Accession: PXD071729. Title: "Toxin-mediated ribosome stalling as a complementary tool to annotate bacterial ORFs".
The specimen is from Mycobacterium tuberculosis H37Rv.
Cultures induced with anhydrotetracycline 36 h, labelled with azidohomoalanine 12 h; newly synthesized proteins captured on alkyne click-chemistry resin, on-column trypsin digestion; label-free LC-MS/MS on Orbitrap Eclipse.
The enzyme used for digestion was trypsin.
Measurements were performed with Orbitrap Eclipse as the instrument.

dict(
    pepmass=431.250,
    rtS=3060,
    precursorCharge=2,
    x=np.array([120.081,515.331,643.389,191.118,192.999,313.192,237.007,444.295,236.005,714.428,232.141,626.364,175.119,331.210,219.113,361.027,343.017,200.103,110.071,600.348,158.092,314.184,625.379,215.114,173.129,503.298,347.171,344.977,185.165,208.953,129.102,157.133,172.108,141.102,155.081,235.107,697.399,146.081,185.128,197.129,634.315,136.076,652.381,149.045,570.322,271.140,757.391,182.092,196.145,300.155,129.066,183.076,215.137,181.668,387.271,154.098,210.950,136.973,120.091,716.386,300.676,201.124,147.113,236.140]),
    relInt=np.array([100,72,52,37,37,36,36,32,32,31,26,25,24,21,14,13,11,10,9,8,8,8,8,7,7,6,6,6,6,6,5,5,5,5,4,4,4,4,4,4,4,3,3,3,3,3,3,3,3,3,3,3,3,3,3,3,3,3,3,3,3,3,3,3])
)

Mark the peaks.
y1 +R = 175.119, y2 +G = 232.141, y3 +V = 331.210, y4 +L = 444.295, y5 +A = 515.331, y6 +Q = 643.389, y7 +A = 714.428, b2 +FA = 219.113, b3 +Q = 347.171, y1-NH3 = 158.092, y2-NH3 = 215.114, y3-NH3 = 314.184, y6-NH3 = 626.364, y7-NH3 = 697.399, a2 = 191.118, internal-AL-CO = 157.133, internal-AQ-CO = 172.108, internal-AL = 185.128, internal-AQ = 200.103, internal-AQA = 271.140, immonium F = 120.081

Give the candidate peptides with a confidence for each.
FAQALVGR
Certainty: 99%

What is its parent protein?
Aspartate carbamoyltransferase catalytic subunit (pyrB, P9WIT7), residues 27 to 34.